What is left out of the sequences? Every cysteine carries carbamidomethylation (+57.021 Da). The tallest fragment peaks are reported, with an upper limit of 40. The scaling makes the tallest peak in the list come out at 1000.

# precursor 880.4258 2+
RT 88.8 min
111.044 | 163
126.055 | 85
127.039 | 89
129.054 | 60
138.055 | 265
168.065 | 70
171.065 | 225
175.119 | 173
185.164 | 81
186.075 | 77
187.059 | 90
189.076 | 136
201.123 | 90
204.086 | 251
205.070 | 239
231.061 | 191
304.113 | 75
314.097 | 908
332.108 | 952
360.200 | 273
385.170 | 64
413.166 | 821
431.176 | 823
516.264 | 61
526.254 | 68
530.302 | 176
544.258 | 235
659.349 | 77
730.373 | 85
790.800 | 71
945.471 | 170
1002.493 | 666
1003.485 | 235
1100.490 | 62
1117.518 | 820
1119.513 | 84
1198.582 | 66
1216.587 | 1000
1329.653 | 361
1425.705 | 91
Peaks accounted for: 175.12 = y1, 360.20 = y3, 530.30 = y5, 659.35 = y6, 730.37 = y7, 945.47 = y10, 1002.49 = y11, 1117.52 = y12, 1216.59 = y13, 231.06 = b2, 332.11 = b3, 431.18 = b4, 544.26 = b5, 1100.49 = y12-NH3, 1198.58 = y13-H2O, 314.10 = b3-H2O, 413.17 = b4-H2O, 526.25 = b5-H2O, 304.11 = a3, 516.26 = a5, 201.12 = internal-TV
Possible identities:
1. DDTVIVDGGGTAEAVANR	0.99
PTMs: none | Formula: C71H118N22O30 | Calculated monoisotopic mass: 1758.8384 Da | Precursor mass error: -0.8 ppm | Explained intensity: 74% | Bond coverage: 12 of 17 | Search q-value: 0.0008 | Order taken from the database: G9-T11, A14-V15, A16-N17

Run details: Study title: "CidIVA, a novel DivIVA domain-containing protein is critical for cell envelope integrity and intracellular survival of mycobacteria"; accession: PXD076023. Cleaved with trypsin. Mass spectrometer: orbitrap. Fragmentation method: HCD.